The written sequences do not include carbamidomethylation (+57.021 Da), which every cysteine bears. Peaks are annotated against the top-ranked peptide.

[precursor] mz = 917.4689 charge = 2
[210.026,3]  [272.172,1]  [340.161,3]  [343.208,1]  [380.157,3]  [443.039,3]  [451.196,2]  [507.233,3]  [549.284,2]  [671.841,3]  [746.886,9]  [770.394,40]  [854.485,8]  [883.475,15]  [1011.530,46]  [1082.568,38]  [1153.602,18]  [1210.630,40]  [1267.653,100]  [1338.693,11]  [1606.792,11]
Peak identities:
272.172 y2 +PR
343.208 y3 +A
770.394 y8
883.475 y9 +I
1011.530 y11 +GA
1082.568 y12 +A
1153.602 y13 +A
1210.630 y14 +G
1267.653 y15 +G
1338.693 y16 +A
746.886 y18 2+ +PG
1606.792 y20 +GG
549.284 b7-H2O
340.161 int QGGP
ID: VQGGPGAGGAAGAIGGGQQAPR
Est. probability: 0.99
Formula: C75H124N28O26
Theoretical neutral mass: 1832.9242 Da
Cleavages seen: 12 of 21
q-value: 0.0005
From protein: ER membrane protein complex subunit 7 beta-sandwich domain-containing protein (CHLRE_07g340650v5, A8ITL8)
Protein's organism: Chlamydomonas reinhardtii
Precursor neutral mass: 1832.923 Da
Residues the ladder does not order: V1-Q2, P5-G6, G12-A13, G15-Q19, P21-R22

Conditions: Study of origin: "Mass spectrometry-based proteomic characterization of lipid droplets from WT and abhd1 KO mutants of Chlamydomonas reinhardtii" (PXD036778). Origin (species): Chlamydomonas reinhardtii. Lipid droplets were isolated from nitrogen-starved Chlamydomonas reinhardtii wild type and two abhd1 insertional knockout mutants. Label-free proteomics compares the LD protein composition between the mutants and wild type, with three replicates each. Sample details: material: isolated lipid droplets; treatment: nitrogen starvation; genotype: abhd1-2 knockout. Cleaved with trypsin. Spectrometer: Q Exactive HF.